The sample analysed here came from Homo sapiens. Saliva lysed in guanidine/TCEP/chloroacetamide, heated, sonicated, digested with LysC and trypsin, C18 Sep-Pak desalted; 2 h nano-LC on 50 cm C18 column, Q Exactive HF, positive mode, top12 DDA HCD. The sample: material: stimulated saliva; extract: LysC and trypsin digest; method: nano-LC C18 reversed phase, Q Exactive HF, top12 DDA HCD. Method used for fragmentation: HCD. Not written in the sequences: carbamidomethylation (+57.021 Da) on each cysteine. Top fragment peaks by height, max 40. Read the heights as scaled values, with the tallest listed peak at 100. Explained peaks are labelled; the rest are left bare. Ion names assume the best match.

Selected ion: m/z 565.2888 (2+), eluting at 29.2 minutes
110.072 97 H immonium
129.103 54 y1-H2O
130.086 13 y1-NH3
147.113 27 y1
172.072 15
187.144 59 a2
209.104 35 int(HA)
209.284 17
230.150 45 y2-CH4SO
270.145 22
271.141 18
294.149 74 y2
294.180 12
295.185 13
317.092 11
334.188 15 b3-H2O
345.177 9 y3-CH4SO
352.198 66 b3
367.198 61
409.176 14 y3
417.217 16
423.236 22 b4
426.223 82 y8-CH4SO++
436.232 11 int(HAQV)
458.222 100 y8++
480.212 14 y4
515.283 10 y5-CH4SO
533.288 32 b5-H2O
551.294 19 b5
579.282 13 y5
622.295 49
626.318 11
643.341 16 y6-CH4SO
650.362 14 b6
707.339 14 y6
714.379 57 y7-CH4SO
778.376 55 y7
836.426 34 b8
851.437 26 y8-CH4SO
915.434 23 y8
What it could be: {"TLHAQVADM(+15.99)K": "confident"}
Mods: oxidation on M9; Elemental formula: C47H80N14O16S; Calculated mass: 1128.5597 Da; Mass error: +2.9 ppm; Bond coverage: 8 of 9; Protein match: Myosin-9 (MYH9, P35579); Residues: 1361-1370; Neutral mass: 1128.563 Da